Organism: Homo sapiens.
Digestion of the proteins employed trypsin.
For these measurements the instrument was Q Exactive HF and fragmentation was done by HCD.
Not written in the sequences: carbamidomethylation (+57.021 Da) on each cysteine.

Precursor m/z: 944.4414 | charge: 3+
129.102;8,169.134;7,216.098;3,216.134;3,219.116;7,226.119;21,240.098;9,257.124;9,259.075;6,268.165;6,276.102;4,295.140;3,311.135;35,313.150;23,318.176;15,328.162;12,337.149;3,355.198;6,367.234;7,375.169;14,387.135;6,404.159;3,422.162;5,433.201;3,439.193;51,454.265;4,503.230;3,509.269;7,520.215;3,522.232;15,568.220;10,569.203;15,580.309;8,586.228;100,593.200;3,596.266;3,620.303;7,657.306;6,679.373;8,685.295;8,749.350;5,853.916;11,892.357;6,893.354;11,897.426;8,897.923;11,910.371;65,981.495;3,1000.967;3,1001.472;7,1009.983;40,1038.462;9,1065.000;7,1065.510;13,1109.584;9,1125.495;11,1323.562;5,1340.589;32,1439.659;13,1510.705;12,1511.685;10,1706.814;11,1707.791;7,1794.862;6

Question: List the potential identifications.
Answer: [Gln->pyro-Glu]-QAQQM[Oxidation]VQPQSPVAVSQSKPGCYDNGK
Estimated probability: 0.99
Lower-ranked matches: none

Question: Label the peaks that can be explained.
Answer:
586.228,b5
910.371,y8
439.193,b4
311.135,b3
1340.589,y12
313.150,int. PQS
226.119,int. QP
522.232,b5-CH4SO
569.203,b5-NH3
318.176,y3
375.169,int. QM[Oxidation]V
1065.510,y20-H2O++ M+1
1439.659,y13
328.162,int. AQQ
1510.705,y14
1125.495,b10
1706.814,b16
897.923,y17++ M+1
853.916,y16++
568.220,b5-H2O
257.124,int. QQ
1038.462,b9
897.426,y17++
685.295,b6
580.309,int. PQSPVA
129.102,y1-H2O
509.269,int. PQSPV
367.234,int. PVAV
1065.000,y20-H2O++
657.306,a6
268.165,int. PVA
892.357,y8-H2O
355.198,int. SPVA
1323.562,y12-NH3
422.162,b4-NH3
276.102,int. QM[Oxidation]
454.265,int. PVAVS
216.134,int. SK
433.201,y4
404.159,int. QQM[Oxidation]
295.140,int. PQS-H2O
593.200,int. PGCYD
503.230,int. QQM[Oxidation]V
596.266,y5
216.098,int. QS

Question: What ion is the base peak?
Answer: Assignment for m/z 586.228: b5, i.e. the first 5 residues (QAQQM), charge 1+.

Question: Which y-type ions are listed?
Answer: y3, y4, y5, y8, y12, y13, y14, y16 and y17.

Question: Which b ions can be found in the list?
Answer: b3, b4, b5, b6, b9, b10 and b16.

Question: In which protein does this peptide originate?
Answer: Fibronectin (FN1, P02751), residues 32 to 57.